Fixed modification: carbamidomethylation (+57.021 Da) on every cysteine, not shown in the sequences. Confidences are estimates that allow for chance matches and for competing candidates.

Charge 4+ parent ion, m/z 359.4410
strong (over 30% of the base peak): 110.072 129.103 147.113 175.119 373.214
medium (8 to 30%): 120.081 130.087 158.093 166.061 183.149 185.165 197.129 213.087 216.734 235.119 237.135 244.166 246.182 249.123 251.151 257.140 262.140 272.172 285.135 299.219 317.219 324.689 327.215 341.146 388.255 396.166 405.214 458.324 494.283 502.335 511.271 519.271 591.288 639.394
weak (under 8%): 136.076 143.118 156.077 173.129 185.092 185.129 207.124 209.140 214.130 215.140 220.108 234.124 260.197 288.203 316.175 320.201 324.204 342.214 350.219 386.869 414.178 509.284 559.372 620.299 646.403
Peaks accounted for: immonium H 110.072; y1 175.119; y6-CH4SO++ 373.214; a2 185.165; immonium F 120.081; y2 272.172; int HFE-H2O 396.166; y6++ 405.214; y1-NH3 158.093; b3 350.219; int HFE 414.178
Best match: LVHFEPHM(ox)RPR
Estimated confidence: 90%
Formula: C64H99N21O15S
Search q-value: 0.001
Taxon: Homo sapiens

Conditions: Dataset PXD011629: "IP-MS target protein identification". The sample: material: SDS-PAGE gel band of immunoprecipitate; treatment: immunoprecipitation with monoclonal antibody; extract: antibody pull-down, in-gel digest. Cleavage enzyme: trypsin. The technique used to fragment the peptides was HCD.